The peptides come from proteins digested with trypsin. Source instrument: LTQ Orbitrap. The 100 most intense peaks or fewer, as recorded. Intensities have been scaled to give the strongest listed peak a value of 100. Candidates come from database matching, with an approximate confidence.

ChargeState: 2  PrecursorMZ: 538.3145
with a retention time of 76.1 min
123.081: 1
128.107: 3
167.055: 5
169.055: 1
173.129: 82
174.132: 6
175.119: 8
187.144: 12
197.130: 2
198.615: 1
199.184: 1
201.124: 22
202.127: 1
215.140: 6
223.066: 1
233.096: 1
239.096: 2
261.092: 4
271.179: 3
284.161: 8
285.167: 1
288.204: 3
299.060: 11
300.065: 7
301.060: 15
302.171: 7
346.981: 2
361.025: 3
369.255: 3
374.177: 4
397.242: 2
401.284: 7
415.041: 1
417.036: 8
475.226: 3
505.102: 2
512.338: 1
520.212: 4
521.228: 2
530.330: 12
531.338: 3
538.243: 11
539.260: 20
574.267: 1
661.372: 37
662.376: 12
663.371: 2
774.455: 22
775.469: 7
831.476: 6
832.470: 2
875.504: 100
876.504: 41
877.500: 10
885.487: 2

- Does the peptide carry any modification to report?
  No modification to report.

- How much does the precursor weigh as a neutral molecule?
  Computed: 1074.614 Da. Method: (m/z − 1.00728) × 2.

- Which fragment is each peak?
  875.504 y7, 173.129 a2, 876.504 y7 iso1, 661.372 y5, 774.455 y6, 201.124 b2, 530.330 y4, 187.144 internal TL-CO, 662.376 y5 iso1, 877.500 y7 iso2, 284.161 b3-H2O, 175.119 y1, 401.284 y3, 302.171 b3, 174.132 a2 iso1, 215.140 internal TL, 374.177 internal LME, 261.092 internal ME, 288.204 y2, 475.226 internal TLME, 531.338 y4 iso1, 271.179 y2-NH3, 397.242 b4-H2O, 197.130 internal TL-H2O, 202.127 b2 iso1, 285.167 b3-H2O iso1, 233.096 internal ME-CO

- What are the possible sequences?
  TVTLMELIR
Assignment confidence: almost certain, 99%

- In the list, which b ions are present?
  b2 and b3.